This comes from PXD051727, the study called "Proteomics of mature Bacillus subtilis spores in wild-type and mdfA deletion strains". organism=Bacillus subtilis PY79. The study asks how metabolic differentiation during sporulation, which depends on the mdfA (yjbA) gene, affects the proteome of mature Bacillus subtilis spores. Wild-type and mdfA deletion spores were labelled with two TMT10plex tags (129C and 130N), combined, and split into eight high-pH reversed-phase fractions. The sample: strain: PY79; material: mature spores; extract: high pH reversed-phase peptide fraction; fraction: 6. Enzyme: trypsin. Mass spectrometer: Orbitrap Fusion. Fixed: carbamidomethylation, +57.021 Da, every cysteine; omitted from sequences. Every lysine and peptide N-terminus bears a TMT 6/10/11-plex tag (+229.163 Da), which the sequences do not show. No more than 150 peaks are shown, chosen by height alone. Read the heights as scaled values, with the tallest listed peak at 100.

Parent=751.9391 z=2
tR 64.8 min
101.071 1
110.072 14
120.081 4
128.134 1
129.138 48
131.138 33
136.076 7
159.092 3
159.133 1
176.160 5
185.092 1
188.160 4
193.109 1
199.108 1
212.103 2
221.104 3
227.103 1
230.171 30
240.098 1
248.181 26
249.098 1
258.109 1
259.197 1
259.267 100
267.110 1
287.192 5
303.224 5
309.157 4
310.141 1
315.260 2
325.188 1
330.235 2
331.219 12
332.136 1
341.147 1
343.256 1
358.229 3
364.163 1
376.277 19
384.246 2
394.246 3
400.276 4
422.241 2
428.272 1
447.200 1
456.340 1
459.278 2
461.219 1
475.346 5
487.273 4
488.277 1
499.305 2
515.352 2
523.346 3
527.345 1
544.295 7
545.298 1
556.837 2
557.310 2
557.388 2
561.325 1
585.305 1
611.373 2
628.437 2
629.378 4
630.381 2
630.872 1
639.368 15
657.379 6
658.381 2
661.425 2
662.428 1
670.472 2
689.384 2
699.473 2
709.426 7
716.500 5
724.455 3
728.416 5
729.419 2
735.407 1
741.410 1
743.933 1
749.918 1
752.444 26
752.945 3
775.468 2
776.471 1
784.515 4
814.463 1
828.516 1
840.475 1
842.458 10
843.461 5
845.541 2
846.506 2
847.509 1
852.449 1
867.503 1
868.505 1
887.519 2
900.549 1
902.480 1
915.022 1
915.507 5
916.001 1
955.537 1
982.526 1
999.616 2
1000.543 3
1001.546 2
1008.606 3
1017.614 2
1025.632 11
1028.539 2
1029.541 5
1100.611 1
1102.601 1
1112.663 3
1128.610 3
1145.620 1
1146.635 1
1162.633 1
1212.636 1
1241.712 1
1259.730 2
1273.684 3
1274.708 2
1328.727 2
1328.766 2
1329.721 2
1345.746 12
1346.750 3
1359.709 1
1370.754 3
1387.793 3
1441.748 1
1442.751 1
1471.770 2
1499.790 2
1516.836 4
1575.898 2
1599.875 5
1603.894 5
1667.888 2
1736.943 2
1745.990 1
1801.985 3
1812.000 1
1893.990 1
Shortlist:
* GAEGLANWVK - 99%
Modified residues: only the fixed ones
Bonds covered: 9 of 9
Protein: Pyruvate carboxylase (pyc, Q9KWU4)
Position in protein: 520-529
Measured neutral mass: 1501.864 Da
Order not fixed by the main ion series: none
Assigned peaks: {"128.13": "reporter", "129.14": "reporter", "131.14": "reporter", "159.09": "W immonium", "230.17": "whole tag", "259.20": "a1", "287.19": "b1", "330.24": "a2", "358.23": "b2", "376.28": "y1", "459.28": "a3", "475.35": "y2", "487.27": "b3", "488.28": "b3 13C", "544.30": "b4", "545.30": "b4 13C", "639.37": "b5-18", "657.38": "b5", "658.38": "b5 13C", "661.43": "y3", "662.43": "y3 13C", "728.42": "b6", "729.42": "b6 13C", "775.47": "y4", "776.47": "y4 13C", "814.46": "a7", "842.46": "b7", "843.46": "b7 13C", "846.51": "y5", "847.51": "y5 13C", "1000.54": "a8", "1001.55": "a8 13C", "1028.54": "b8"}